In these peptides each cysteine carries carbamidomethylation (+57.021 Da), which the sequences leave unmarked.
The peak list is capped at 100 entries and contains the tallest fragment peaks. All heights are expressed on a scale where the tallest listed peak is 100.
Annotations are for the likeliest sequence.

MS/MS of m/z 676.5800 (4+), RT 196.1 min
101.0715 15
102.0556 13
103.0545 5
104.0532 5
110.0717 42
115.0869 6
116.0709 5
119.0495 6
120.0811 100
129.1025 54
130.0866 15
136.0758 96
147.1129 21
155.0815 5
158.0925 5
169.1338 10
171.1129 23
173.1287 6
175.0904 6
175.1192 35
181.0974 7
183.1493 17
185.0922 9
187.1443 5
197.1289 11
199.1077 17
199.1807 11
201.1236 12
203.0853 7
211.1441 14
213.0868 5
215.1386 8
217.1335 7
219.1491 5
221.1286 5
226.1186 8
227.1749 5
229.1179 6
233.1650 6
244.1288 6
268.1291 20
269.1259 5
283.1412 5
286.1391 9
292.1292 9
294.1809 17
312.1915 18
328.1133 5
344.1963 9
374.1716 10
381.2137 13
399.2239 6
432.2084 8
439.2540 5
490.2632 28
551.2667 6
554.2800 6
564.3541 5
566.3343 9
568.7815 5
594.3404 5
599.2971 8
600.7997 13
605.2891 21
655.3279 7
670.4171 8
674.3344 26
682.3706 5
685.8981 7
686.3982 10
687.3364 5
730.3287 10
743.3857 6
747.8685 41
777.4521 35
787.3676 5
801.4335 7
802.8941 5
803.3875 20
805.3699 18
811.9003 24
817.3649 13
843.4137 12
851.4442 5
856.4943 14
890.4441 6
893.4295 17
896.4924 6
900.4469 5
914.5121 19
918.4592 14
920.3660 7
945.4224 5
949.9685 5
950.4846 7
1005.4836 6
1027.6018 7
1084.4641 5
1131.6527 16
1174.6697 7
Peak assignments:
175.1192 → y1 +R
490.2632 → y4 +SVE
605.2891 → y5 +D
817.3649 → y7 +PD
945.4224 → y8 +Q
551.2667 → y9^2 +R
600.7997 → y10^2 +V
674.3344 → y11^2 +F
747.8685 → y12^2 +F
811.9003 → y13^2 +Q
893.4295 → y14^2 +Y
949.9685 → y15^2 +L
244.1288 → b2 +DK
432.2084 → b4 +TS
805.3699 → b7 +PFE
918.4592 → b8 +L
158.0925 → y1-17
802.8941 → y13-18^2
803.3875 → y13-17^2
1005.4836 → y16-18^2
226.1186 → b2-18
787.3676 → b7-18
900.4469 → b8-18
185.0922 → SP internal
201.1236 → VE-28 internal
213.0868 → PD internal
229.1179 → VE internal
268.1291 → TSP-18 internal
286.1391 → TSP internal
292.1292 → YQ internal
328.1133 → PDD internal
374.1716 → PFE internal
101.0715 → imm. Q
102.0556 → imm. E
120.0811 → imm. F
136.0758 → imm. Y
Ranked matches:
- DKTSPFELYQFFVRQPDDSVER: very high
Monoisotopic mass: 2702.2976 Da
Mass error: -2.5 ppm
Matched intensity: 49%
Backbone bonds with an ion: 14 of 21
Organism: Homo sapiens
Neutral mass: 2702.291 Da

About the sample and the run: organism=Homo sapiens. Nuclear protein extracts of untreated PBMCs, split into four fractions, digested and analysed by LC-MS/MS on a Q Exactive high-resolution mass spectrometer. Sample details: material: peripheral blood mononuclear cells; treatment: untreated control; extract: nuclear proteins; method: Q Exactive LC-MS/MS. Digestion enzyme: trypsin. Note that fragmentation was by HCD.